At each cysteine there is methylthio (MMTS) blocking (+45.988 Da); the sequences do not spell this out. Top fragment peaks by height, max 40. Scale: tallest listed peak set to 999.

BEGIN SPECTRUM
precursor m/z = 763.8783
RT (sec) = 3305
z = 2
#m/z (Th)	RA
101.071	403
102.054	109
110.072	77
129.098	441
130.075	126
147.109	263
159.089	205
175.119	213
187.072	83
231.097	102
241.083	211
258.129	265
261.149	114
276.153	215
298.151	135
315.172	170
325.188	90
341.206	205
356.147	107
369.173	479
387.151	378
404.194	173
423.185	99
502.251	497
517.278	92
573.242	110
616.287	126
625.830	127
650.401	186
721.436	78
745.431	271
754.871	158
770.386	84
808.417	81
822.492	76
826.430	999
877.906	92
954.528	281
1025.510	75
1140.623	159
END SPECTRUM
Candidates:
#1 EEQWKPLNPEEK, confident, 99%
Modified residues: none
Monoisotopic mass: 1525.7413 Da
Precursor mass error: +0.5 ppm
Share of listed intensity explained: 53%
Cleavages seen: 6 of 11
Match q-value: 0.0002
Observed mass: 1525.742 Da
Stretches of unproven order: E1-Q3, P6-L7, P9-E10, E11-K12
Peak assignments:
826.430	y7
502.251	y4
101.071	immonium Q
387.151	b3
954.528	y8
276.153	y2
241.083	b2-H2O
159.089	immonium W
1140.623	y9
754.871	precursor-H2O++
625.830	y10-H2O++
616.287	y5
102.054	a1
356.147	int PEE
231.097	a2
325.188	int PLN
808.417	y7-H2O
1025.510	b8

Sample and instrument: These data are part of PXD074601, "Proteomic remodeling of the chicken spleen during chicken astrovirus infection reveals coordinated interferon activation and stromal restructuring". Sample species: Gallus gallus. Sample details: strain: specific-pathogen-free White Leghorn; material: spleen; time: 4 days post-infection. The digestion used trypsin. Instrument | Q Exactive.